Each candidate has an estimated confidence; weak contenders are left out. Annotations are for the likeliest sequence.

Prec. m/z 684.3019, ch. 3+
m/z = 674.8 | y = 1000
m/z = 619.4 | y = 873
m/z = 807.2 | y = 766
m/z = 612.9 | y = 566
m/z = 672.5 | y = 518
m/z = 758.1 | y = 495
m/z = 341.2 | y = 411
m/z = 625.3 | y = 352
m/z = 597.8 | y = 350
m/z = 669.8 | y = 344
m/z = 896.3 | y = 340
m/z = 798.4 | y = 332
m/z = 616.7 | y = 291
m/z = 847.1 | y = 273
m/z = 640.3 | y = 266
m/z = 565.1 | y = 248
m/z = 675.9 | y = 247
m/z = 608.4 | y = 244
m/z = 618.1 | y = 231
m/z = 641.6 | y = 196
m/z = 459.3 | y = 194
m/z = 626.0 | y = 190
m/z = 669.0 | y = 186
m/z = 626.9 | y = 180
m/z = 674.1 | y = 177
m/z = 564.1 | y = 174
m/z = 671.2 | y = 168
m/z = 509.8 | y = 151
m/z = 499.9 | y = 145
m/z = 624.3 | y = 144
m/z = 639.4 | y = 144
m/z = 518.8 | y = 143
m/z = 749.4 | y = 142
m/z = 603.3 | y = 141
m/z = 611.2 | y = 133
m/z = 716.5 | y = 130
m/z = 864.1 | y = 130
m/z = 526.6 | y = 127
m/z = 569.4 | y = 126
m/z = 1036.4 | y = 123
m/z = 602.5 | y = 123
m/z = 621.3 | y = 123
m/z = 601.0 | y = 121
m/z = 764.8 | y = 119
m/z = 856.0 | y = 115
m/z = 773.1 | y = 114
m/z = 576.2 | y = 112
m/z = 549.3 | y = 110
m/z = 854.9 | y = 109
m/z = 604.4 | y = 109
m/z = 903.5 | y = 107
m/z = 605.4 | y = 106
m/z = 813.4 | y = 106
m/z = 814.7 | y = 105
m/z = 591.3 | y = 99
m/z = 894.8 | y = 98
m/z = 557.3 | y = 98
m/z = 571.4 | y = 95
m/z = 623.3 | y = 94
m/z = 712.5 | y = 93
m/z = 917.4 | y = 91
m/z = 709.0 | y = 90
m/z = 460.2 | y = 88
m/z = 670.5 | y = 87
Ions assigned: y3+ = 341.2, y8++ = 459.3, b8-H3PO4++ = 518.8, y14+++ = 597.8, b10-H3PO4++ or b9++ = 616.7, y12-H3PO4++ = 709.0, b12-H3PO4++ = 716.5, y12++ = 758.1, b13-H3PO4++ = 807.2, y14-H3PO4++ or b13-H2O++ = 847.1, y14++ = 896.3, y8+ = 917.4, b8-H3PO4+ = 1036.4
Putative peptide: FLM[+15.9949]EC[+57.0215]RNS[+79.9663]PVAKT[+79.9663]PPK (firm)
Chemical formula: C82H137N23O30P2S2; Bonds covered: 4 of 15; Order not shown by the fragments: F1-L2, M3-E4, C5-S8, P9-T13, P14-K16

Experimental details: This sample is of Mus musculus origin. Sample conditions: strain: JAWS II; extract: TiO2 phosphopeptide enrichment. Mass spectrometer used: LTQ Orbitrap Elite. The fragment scans are low resolution (about ±0.5 m/z).